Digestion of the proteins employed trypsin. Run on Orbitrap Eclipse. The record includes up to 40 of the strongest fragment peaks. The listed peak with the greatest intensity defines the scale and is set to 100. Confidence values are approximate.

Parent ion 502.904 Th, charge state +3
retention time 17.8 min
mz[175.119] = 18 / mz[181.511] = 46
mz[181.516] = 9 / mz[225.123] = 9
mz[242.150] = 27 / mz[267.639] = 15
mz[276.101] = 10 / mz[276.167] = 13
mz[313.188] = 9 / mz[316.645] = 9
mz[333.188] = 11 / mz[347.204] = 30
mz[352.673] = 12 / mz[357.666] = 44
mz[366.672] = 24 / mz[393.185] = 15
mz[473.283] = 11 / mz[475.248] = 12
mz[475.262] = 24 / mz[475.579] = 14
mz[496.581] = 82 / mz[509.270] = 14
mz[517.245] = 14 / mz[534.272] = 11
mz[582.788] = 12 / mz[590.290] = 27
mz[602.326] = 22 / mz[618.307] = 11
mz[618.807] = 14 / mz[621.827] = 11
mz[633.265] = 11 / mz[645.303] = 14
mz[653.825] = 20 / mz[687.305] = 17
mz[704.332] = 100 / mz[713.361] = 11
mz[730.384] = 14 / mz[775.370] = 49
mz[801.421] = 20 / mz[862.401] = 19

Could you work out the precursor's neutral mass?
It comes to 1505.690 Da, via (m/z − 1.00728) × 3.

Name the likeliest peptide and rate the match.
LQAGM[Oxidation]QSANDQATR (confidence 99%)

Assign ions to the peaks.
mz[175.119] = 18 y1 / mz[181.511] = 46 ?
mz[181.516] = 9 ? / mz[225.123] = 9 b2-NH3
mz[242.150] = 27 b2 / mz[267.639] = 15 ?
mz[276.101] = 10 internal-M[Oxidation]Q / mz[276.167] = 13 y2
mz[313.188] = 9 b3 / mz[316.645] = 9 ?
mz[333.188] = 11 ? / mz[347.204] = 30 y3
mz[352.673] = 12 y6 2+ / mz[357.666] = 44 ?
mz[366.672] = 24 ? / mz[393.185] = 15 ?
mz[473.283] = 11 ? / mz[475.248] = 12 ?
mz[475.262] = 24 y4 / mz[475.579] = 14 ?
mz[496.581] = 82 ? / mz[509.270] = 14 ?
mz[517.245] = 14 b5 / mz[534.272] = 11 ?
mz[582.788] = 12 ? / mz[590.290] = 27 y5
mz[602.326] = 22 ? / mz[618.307] = 11 ?
mz[618.807] = 14 ? / mz[621.827] = 11 ?
mz[633.265] = 11 ? / mz[645.303] = 14 b6
mz[653.825] = 20 ? / mz[687.305] = 17 y6-NH3
mz[704.332] = 100 y6 / mz[713.361] = 11 ?
mz[730.384] = 14 ? / mz[775.370] = 49 y7
mz[801.421] = 20 ? / mz[862.401] = 19 y8